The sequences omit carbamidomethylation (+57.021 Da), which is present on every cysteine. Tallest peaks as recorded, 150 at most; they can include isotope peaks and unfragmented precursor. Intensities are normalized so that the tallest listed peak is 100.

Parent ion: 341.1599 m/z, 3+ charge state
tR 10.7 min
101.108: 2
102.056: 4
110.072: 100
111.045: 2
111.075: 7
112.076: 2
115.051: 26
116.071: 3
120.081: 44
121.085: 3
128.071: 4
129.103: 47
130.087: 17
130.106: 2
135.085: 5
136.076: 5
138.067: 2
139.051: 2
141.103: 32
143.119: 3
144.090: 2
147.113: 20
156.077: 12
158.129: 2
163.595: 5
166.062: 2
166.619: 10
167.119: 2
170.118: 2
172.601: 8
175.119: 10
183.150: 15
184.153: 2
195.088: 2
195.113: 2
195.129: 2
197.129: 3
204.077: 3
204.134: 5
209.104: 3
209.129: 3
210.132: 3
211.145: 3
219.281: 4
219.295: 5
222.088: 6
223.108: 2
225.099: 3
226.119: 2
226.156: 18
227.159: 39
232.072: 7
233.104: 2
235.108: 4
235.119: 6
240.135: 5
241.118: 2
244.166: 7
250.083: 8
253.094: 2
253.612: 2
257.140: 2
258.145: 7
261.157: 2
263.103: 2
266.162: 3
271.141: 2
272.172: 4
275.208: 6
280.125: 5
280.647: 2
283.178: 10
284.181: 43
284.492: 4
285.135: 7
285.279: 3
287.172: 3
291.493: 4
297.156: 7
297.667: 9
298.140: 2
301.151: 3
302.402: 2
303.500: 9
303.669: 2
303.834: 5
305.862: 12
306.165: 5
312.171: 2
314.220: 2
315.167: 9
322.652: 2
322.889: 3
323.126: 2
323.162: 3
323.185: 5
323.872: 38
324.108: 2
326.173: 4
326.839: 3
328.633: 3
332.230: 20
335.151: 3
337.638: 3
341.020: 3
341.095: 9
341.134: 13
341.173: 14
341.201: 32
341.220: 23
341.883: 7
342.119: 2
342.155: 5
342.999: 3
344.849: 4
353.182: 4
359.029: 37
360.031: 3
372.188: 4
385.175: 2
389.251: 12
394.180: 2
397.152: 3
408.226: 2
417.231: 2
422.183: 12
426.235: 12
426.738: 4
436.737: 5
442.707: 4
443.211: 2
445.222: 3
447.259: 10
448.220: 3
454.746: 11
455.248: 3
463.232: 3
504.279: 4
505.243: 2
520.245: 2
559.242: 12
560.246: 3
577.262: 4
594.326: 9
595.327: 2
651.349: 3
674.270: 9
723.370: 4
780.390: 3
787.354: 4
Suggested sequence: HPLDHSCR
Confidence in the match: 99%
Other contenders: nothing close
Modifications: only the fixed ones
Molecular formula: C41H64N16O13S
Error: +1.9 ppm
Matched intensity: 17%
Cleavages seen: 7 of 7
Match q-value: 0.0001
Organism: Homo sapiens
Measured neutral mass: 1020.458 Da
Assigned peaks: 110.072 imm(H) | 111.075 imm(H) iso1 | 175.119 y1 | 235.119 b2 | 280.125 y4++ | 328.633 y5-H2O++ | 335.151 y2 | 337.638 y5++ | 385.175 y6-H2O++ | 394.180 y6++ | 422.183 y3 | 442.707 y7++ | 443.211 y7++ iso1 | 445.222 b4-H2O | 463.232 b4 | 559.242 y4 | 560.246 y4 iso1 | 674.270 y5 | 787.354 y6

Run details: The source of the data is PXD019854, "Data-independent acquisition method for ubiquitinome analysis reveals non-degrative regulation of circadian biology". Source organism: Homo sapiens. The sample: strain: U2OS; material: cells; treatment: MG132 (proteasome inhibitor); dose: 10 µM; time: 4 h; medium: DMEM with 10% fetal bovine serum; extract: diGly (K-ε-GG) antibody enrichment; fraction: pool P1. Proteolytic enzyme: trypsin. MS instrument: Q Exactive | fragmentation: HCD.